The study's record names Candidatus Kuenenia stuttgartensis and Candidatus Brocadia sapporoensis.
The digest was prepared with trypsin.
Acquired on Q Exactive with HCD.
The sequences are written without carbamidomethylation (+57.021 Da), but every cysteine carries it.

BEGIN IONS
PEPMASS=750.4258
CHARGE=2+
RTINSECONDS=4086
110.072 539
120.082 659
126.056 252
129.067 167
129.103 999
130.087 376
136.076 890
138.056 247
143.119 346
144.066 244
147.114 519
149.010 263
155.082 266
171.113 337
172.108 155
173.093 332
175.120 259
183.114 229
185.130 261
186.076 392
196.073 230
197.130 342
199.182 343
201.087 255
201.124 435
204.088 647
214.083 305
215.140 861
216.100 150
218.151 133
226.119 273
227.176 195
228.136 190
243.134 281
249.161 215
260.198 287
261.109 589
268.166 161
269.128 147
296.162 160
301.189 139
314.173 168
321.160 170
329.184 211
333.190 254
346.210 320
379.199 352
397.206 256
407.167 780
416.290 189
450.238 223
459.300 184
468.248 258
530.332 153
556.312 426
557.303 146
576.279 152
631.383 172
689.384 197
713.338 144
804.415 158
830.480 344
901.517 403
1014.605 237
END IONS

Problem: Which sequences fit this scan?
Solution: EIATALAAQTALGAAK 99%

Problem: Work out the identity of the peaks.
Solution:
m/z 147.114: y1 +K
m/z 218.151: y2 +A
m/z 346.210: y4 +GA
m/z 459.300: y5 +L
m/z 530.332: y6 +A
m/z 631.383: y7 +T
m/z 830.480: y9 +AQ
m/z 901.517: y10 +A
m/z 1014.605: y11 +L
m/z 243.134: b2 +EI
m/z 314.173: b3 +A
m/z 129.103: y1-H2O
m/z 130.087: y1-NH3
m/z 201.124: y2-NH3
m/z 329.184: y4-NH3
m/z 296.162: b3-H2O
m/z 397.206: b4-H2O
m/z 468.248: b5-H2O
m/z 215.140: a2

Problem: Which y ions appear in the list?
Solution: y1, y2, y4, y5, y6, y7, y9, y10 and y11.

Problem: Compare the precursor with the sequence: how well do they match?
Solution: Calculated m/z: 750.4250; error: +1.0 ppm.

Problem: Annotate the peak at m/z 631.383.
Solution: At m/z 631.383 the ion is y7, which denotes the last 7 residues (TALGAAK), charge 1+.

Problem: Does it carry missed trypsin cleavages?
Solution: No, none.